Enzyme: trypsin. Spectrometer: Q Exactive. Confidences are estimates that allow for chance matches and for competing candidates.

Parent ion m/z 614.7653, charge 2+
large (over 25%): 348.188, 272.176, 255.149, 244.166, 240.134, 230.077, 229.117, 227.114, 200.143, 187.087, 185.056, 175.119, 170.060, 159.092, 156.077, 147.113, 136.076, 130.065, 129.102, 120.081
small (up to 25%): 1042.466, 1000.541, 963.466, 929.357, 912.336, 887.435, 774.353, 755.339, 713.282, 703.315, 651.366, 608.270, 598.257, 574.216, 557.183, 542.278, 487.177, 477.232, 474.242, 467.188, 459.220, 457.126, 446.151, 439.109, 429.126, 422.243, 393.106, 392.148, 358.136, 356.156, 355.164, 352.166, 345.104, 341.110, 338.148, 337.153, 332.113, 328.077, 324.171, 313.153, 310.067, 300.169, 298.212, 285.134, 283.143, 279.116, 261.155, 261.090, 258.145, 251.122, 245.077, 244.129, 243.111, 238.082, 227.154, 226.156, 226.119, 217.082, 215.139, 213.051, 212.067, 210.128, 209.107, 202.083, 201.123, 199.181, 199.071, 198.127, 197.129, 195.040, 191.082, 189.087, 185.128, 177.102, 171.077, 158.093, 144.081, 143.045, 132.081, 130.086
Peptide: WLSEDNQEAH
Confidence: 90%
Modifications: none
Chemical formula: C52H73N15O20
Monoisotopic mass: 1227.5156 Da
Mass error: +0.3 ppm
Observed mass: 1227.516 Da
Peptide ends: one end was not made by the enzyme
Order not fixed by the main ion series: W1-L2, S3-E4, N6-Q7
Annotation: 159.092: imm(W), 272.176: a2, 156.077: y1, 227.114: y2, 929.357: y8, 300.169: b2, 356.156: y3, 338.148: y3-H2O, 598.257: y5, 467.188: y4-NH3, 446.151: internal-SEDN, 358.136: internal-DNQ, 713.282: y6, 487.177: internal-EDNQ, 912.336: y8-NH3